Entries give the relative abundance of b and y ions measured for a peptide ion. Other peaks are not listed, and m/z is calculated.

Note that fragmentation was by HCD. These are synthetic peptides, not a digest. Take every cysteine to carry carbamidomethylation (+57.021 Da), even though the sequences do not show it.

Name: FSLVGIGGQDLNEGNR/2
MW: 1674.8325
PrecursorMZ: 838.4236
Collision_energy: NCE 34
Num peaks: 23
175.119 10 y1
235.108 14 b2
289.162 2 y2
346.183 16 y3
348.192 10 b3
447.260 2 b4
475.226 5 y4
504.282 3 b5
586.786 1 y11(2+)
589.269 9 y5
615.297 1 y12(2+)
617.366 1 b6
702.353 26 y6
817.380 12 y7
945.438 4 y8
1002.460 21 y9
1059.481 100 y10
1087.578 4 b11
1172.565 18 y11
1229.587 86 y12
1328.655 16 y13
1441.739 2 y14
1528.771 1 y15

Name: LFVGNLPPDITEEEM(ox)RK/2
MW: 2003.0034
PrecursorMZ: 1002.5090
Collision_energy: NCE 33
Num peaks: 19
147.113 10 y1
261.160 34 b2
360.228 3 b3
417.250 4 b4
450.249 3 y3
531.293 15 b5
579.292 7 y4
632.298 9 y10(2+)
644.377 16 b6
680.824 65 y11(2+)
708.334 5 y5
737.366 3 y12(2+)
822.898 2 y14(2+)
1051.509 12 y8
1166.536 8 y9
1263.589 21 y10
1360.641 100 y11
1473.725 5 y12
1644.790 7 y14

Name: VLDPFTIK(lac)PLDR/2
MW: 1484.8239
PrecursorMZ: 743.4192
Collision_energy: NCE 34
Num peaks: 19
175.119 34 y1
213.160 20 b2
290.146 3 y2
328.187 14 b3
403.230 1 y3
407.245 1 y6(2+)
425.239 2 b4
500.283 75 y4
572.308 1 b5
579.830 11 y9(2+)
637.343 1 y10(2+)
673.356 1 b6
700.399 61 y5
813.483 55 y6
914.531 100 y7
1061.599 42 y8
1158.652 99 y9
1273.679 27 y10
1386.763 2 y11

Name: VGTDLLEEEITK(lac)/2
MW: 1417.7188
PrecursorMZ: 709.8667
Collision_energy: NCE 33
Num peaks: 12
157.097 23 b2
258.145 16 b3
373.172 23 b4
486.256 9 b5
562.308 8 y4
691.351 35 y5
820.393 70 y6
933.478 100 y7
1046.562 30 y8
1161.589 33 y9
1262.636 11 y10
1319.658 31 y11

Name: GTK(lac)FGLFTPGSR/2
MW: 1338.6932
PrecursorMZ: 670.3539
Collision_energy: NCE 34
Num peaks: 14
159.076 3 b2
175.119 12 y1
262.151 2 y2
319.172 1 y3
359.193 19 b3
416.225 42 y4
506.261 2 b4
517.273 24 y5
563.282 1 b5
664.341 44 y6
777.425 17 y7
834.447 100 y8
981.515 81 y9
1181.631 6 y10

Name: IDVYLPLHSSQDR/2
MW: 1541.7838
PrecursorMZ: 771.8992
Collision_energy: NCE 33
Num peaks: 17
175.119 21 y1
229.118 14 b2
328.187 30 b3
365.167 8 y6(2+)
470.236 18 y8(2+)
491.250 9 b4
526.778 5 y9(2+)
592.269 11 y5
608.309 2 y10(2+)
657.844 2 y11(2+)
729.327 12 y6
842.411 5 y7
939.464 100 y8
1052.548 13 y9
1215.612 10 y10
1314.680 2 y11
1429.707 2 y12

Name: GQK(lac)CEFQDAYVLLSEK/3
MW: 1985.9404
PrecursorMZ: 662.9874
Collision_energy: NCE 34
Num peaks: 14
147.113 27 y1
186.087 21 b2
276.155 14 y2
363.187 91 y3
386.203 63 b3
426.247 2 y7(2+)
476.271 70 y4
589.356 100 y5
688.424 89 y6
822.345 4 b6
851.487 92 y7
922.524 30 y8
1037.551 69 y9
1165.610 14 y10

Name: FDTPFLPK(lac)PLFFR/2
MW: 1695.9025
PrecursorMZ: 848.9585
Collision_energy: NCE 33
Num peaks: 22
175.119 5 y1
263.103 9 b2
322.187 2 y2
364.150 3 b3
440.258 1 y6(2+)
461.203 2 b4
469.256 1 y3
488.784 7 y7(2+)
545.326 2 y8(2+)
582.340 1 y4
608.271 1 b5
667.387 1 y10(2+)
679.393 15 y5
717.911 1 y11(2+)
721.356 1 b6
879.509 3 y6
976.561 100 y7
1089.646 17 y8
1236.714 8 y9
1333.767 13 y10
1434.814 1 y11
1549.841 1 y12

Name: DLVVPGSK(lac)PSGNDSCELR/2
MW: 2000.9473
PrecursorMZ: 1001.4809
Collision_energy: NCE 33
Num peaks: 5
175.119 16 y1
229.118 100 b2
288.203 13 y2
328.187 73 b3
427.255 3 b4

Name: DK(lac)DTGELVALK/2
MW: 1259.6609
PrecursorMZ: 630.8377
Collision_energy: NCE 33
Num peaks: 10
147.113 65 y1
260.197 36 y2
316.150 45 b2
331.234 46 y3
430.302 20 y4
431.177 31 b3
543.386 14 y5
729.451 29 y7
830.498 37 y8
945.525 100 y9

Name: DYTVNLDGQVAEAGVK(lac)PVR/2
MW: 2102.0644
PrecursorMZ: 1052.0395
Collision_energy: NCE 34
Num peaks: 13
175.119 64 y1
279.098 28 b2
371.240 42 y3
380.145 30 b3
727.446 28 y6
798.483 40 y7
927.526 25 y8
998.563 100 y9
1097.631 25 y10
1282.711 83 y12
1397.738 62 y13
1510.822 23 y14
1624.865 39 y15

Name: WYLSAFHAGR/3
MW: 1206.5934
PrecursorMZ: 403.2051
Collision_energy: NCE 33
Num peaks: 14
175.119 55 y1
220.622 54 y4(2+)
232.140 22 y2
294.156 31 y5(2+)
303.178 81 y3
329.675 16 y6(2+)
350.150 3 b2
373.191 35 y7(2+)
429.733 7 y8(2+)
440.236 78 y4
587.305 46 y5
658.342 34 y6
745.374 100 y7
858.458 17 y8

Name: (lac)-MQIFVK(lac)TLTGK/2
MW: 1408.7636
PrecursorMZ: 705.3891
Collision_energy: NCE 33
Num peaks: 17
147.113 4 y1
204.069 36 b1
204.134 16 y2
305.182 28 y3
332.127 100 b2
409.753 1 y7(2+)
418.266 14 y4
445.212 39 b3
483.287 2 y8(2+)
519.314 26 y5
592.280 15 b4
691.348 4 b5
719.430 36 y6
818.498 30 y7
965.567 58 y8
1078.651 19 y9
1206.709 3 y10